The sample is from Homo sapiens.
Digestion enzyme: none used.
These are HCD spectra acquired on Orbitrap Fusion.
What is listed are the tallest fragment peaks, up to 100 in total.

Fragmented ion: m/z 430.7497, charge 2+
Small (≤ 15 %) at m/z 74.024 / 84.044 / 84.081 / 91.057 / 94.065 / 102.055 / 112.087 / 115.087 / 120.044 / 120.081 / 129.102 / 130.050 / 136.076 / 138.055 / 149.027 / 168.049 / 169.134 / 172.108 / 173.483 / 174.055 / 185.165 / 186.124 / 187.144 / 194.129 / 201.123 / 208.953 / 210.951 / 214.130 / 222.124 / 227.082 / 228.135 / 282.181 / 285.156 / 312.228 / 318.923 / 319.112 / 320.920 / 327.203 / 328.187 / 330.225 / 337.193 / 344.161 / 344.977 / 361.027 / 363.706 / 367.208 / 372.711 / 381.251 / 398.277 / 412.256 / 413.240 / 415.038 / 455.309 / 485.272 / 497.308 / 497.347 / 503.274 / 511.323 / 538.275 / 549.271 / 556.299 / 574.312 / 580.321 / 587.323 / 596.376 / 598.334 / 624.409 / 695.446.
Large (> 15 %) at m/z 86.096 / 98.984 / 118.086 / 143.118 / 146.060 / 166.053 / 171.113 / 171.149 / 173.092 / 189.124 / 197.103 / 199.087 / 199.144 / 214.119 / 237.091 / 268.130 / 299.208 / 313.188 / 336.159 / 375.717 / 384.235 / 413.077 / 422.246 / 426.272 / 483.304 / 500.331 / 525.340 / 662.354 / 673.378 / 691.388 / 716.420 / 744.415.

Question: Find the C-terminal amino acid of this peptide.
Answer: Methionine (M)

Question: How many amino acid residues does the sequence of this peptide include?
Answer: It contains 9 residues.

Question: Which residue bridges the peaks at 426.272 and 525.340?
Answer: The difference is 99.068, which corresponds to valine (V), residue mass 99.068.

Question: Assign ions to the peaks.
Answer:
| m/z | ion |
|---|---|
| 166.053 | y1 |
| 237.091 | y2 |
| 336.159 | y3 |
| 549.271 | y6 |
| 662.354 | y7 |
| 199.144 | b2 |
| 312.228 | b3 |
| 426.272 | b5 |
| 525.340 | b6 |
| 624.409 | b7 |
| 695.446 | b8 |
| 102.055 | y1-64 |
| 173.092 | y2-64 |
| 485.272 | y6-64 |
| 171.149 | a2 |
| 398.277 | a5 |
| 497.347 | a6 |
| 214.119 | int. GGV |
| 228.135 | int. IGG |
| 313.188 | int. GGVV |
| 327.203 | int. VIGG |
| 86.096 | immonium L/I |

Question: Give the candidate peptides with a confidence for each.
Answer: VVIGGVVAM(+15.99) (prob. 99%)

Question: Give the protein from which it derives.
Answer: Interferon alpha-inducible protein 27, mitochondrial (IFI27, P40305), residues 36 to 44.

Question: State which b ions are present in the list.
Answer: b2, b3, b5, b6, b7 and b8.